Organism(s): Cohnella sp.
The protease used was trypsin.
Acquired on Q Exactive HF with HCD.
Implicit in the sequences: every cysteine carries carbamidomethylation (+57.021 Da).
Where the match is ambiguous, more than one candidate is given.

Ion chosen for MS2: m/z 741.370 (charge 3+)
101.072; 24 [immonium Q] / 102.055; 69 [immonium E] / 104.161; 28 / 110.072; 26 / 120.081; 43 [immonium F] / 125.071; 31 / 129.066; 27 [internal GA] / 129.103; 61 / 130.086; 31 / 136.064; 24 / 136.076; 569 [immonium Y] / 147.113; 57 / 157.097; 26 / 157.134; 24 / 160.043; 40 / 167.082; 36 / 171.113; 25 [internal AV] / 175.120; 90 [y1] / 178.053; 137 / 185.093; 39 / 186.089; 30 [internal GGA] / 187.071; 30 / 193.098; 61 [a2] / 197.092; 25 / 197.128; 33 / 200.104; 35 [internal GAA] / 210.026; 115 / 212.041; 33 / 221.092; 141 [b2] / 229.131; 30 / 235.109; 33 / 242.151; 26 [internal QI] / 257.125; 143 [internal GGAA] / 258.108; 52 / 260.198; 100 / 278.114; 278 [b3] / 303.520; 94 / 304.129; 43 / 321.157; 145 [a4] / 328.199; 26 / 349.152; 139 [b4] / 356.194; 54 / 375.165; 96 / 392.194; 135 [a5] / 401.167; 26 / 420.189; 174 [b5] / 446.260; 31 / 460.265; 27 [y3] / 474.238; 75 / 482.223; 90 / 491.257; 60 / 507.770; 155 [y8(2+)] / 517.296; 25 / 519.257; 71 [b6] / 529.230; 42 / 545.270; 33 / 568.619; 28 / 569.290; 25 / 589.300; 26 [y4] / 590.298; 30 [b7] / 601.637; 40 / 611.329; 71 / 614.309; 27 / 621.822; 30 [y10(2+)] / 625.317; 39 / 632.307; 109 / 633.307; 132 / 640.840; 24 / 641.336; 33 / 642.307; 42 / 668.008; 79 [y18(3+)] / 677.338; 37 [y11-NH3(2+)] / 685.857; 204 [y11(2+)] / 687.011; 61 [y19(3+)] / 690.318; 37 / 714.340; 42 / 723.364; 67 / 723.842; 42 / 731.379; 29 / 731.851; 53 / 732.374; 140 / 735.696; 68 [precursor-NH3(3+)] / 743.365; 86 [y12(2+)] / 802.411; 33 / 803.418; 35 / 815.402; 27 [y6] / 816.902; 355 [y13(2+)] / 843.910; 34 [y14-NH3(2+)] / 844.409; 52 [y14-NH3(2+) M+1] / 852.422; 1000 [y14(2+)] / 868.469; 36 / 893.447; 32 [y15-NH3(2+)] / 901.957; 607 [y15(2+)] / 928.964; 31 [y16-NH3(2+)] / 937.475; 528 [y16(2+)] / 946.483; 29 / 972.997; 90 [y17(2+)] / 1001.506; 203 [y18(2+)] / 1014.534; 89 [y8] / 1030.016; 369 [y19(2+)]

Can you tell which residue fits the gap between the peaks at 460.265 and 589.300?
The match is glutamate (E): gap 129.035, residue mass 129.043.

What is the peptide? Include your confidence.
YGGAAVAFDQIDKAPEERER (very strong)